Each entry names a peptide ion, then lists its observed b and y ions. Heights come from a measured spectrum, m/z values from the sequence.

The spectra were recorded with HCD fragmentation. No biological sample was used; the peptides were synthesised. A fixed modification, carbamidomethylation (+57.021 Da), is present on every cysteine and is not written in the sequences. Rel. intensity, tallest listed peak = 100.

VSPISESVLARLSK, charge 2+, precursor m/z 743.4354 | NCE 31
147.113 4 y1
187.108 4 b2
234.145 4 y2
284.160 2 b3
347.229 2 y3
397.245 2 b4
503.330 3 y4
545.317 5 y10(2+)
574.367 8 y5
601.859 2 y11(2+)
613.319 2 b6
650.385 100 y12(2+)
687.451 11 y6
693.901 23 y13(2+)
700.351 2 b7
786.520 7 y7
873.552 14 y8
1002.594 9 y9
1089.626 32 y10
1139.642 2 b11
1299.763 5 y12
1339.758 2 b13

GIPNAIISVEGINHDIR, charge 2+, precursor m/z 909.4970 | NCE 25
288.203 10 y2
453.246 5 b5
566.330 8 b6
654.332 5 y5
679.414 5 b7
824.437 100 y7
953.480 10 y8
1052.548 5 y9
1139.580 15 y10
1252.664 12 y11
1365.749 2 y12
1530.791 5 b15

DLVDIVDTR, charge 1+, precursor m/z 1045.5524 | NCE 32
175.119 10 y1
229.118 8 b2
276.167 100 y2
328.187 7 b3
391.194 4 y3
443.214 18 b4
490.262 2 y4
556.298 6 b5
603.346 41 y5
655.366 2 b6
718.373 3 y6
930.525 22 y8

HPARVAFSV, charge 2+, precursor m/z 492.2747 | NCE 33
118.086 5 y1
205.118 9 y2
235.119 11 b2
316.685 3 b6(2+)
390.219 3 b7(2+)
423.745 6 y8(2+)
433.735 10 b8(2+)
632.363 3 b6
678.393 2 y6
749.430 11 y7
779.431 3 b7
846.483 100 y8
866.463 1 b8

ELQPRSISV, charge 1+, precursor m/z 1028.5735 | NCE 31
371.193 15 b3
624.346 48 b5
658.388 66 y6
711.378 18 b6
786.447 8 y7
824.462 12 b7
899.531 100 y8
911.495 35 b8

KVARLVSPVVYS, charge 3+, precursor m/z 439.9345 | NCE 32
106.050 54 y1
269.113 47 y2
334.234 4 b6(2+)
377.750 26 b7(2+)
426.277 100 b8(2+)
455.309 3 b4
475.811 81 b9(2+)
525.345 17 b10(2+)
568.393 3 b5
667.461 17 b6
754.493 28 b7
851.546 3 b8
950.615 79 b9
1049.683 16 b10

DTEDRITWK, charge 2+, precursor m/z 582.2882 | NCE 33
147.113 100 y1
217.082 47 b2
333.192 55 y2
346.124 4 b3
352.216 11 y5(2+)
409.730 19 y6(2+)
416.196 5 b7(2+)
434.240 20 y3
461.151 4 b4
474.251 13 y7(2+)
524.775 76 y8(2+)
547.324 5 y4
617.253 30 b5
703.425 13 y5
730.337 17 b6
818.452 18 y6
831.384 62 b7
947.495 28 y7
1017.464 31 b8
1048.542 1 y8

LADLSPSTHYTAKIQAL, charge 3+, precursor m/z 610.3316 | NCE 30
132.102 5 y1
185.128 65 b2
203.139 3 y2
300.155 73 b3
331.198 14 y3
413.239 4 b4
500.271 8 b5
522.795 6 y9(2+)
543.267 4 b10(2+)
572.377 7 y5
616.835 5 y11(2+)
665.362 97 y12(2+)
693.357 6 b13(2+)
708.878 80 y13(2+)
744.461 11 y7
765.420 41 y14(2+)
813.928 12 b15(2+)
822.933 100 y15(2+)
849.446 8 b16(2+)
858.452 58 y16(2+)
907.525 13 y8
1044.584 7 y9
1329.716 8 y12

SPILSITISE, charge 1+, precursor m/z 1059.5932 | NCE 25
185.092 2 b2
235.092 3 y2
298.176 32 b3
348.177 5 y3
411.260 73 b4
449.224 8 y4
498.292 58 b5
562.308 5 y5
611.376 50 b6
649.340 12 y6
712.424 100 b7
762.424 13 y7
825.508 53 b8
912.540 28 b9

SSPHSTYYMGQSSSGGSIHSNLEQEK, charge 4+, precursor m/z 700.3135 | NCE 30
147.113 14 y1
533.257 14 y4
621.310 7 y11(2+)
649.820 29 y12(2+)
693.336 50 y13(2+)
736.852 71 y14(2+)
760.326 21 b7
780.368 100 y15(2+)
844.398 14 y16(2+)
847.416 29 y7
872.908 50 y17(2+)
923.389 57 b8
938.429 14 y18(2+)
984.474 29 y8
1054.430 21 b9
1111.451 14 b10

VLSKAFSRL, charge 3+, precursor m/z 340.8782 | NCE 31
213.160 2 b2
288.203 1 y2
361.221 7 y6(2+)
375.235 10 y3
404.737 8 y7(2+)
461.279 1 y8(2+)
522.303 33 y4
593.341 100 y5
721.436 14 y6
808.468 14 y7

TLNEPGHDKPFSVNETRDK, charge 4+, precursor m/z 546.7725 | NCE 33
147.113 9 y1
215.139 26 b2
260.148 2 y4(2+)
324.669 2 y5(2+)
329.182 3 b3
381.691 6 y6(2+)
398.203 2 y10(3+)
418.241 1 y3
431.225 5 y7(2+)
474.741 5 y8(2+)
519.289 15 y4
524.930 13 y13(3+)
543.938 6 y14(3+)
548.275 2 y9(2+)
576.288 100 y15(3+)
596.801 16 y10(2+)
619.303 5 y16(3+)
648.331 12 y5
657.317 40 y17(3+)
660.849 8 y11(2+)
695.012 8 y18(3+)
718.362 9 y12(2+)
762.374 32 y6
786.892 9 y13(2+)
815.403 10 y14(2+)
861.442 7 y7
863.929 67 y15(2+)
948.474 13 y8
1095.543 3 y9
1192.596 13 y10
1320.691 4 y11

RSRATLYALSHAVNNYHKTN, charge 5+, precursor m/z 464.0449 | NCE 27
133.061 12 y1
200.624 2 b3(2+)
234.108 3 y2
250.135 7 y4(2+)
286.667 1 b5(2+)
331.666 11 y5(2+)
343.209 12 b6(2+)
362.203 16 y3
388.688 1 y6(2+)
399.863 28 y10(3+)
419.567 45 b11(3+)
424.741 26 b7(2+)
428.874 12 y11(3+)
443.246 48 b12(3+)
445.709 9 y7(2+)
460.259 94 b8(2+)
476.269 21 b13(3+)
495.244 13 y8(2+)
499.262 48 y4
514.283 61 b14(3+)
516.801 59 b9(2+)
530.762 38 y9(2+)
544.602 3 y14(3+)
552.297 73 b15(3+)
560.317 100 b10(2+)
582.297 3 y15(3+)
599.292 21 y10(2+)
606.652 5 b16(3+)
628.847 13 b11(2+)
642.808 12 y11(2+)
652.338 3 b17(3+)
662.326 6 y5
664.365 6 b12(2+)
699.350 4 y12(2+)
713.899 3 b13(2+)
776.369 3 y6
890.411 4 y7

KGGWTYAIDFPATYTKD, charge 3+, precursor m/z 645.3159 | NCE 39
134.045 16 y1
186.124 9 b2
243.145 4 b3
262.140 57 y2
314.153 4 y5(2+)
347.171 6 b6(2+)
363.187 48 y3
398.198 34 y7(2+)
429.224 13 b4
526.251 25 y4
530.272 40 b5
627.298 39 y5
693.336 58 b6
698.336 31 y6
764.373 100 b7
795.388 67 y7
877.457 18 b8
942.457 10 y8
992.484 70 b9
1139.552 6 b10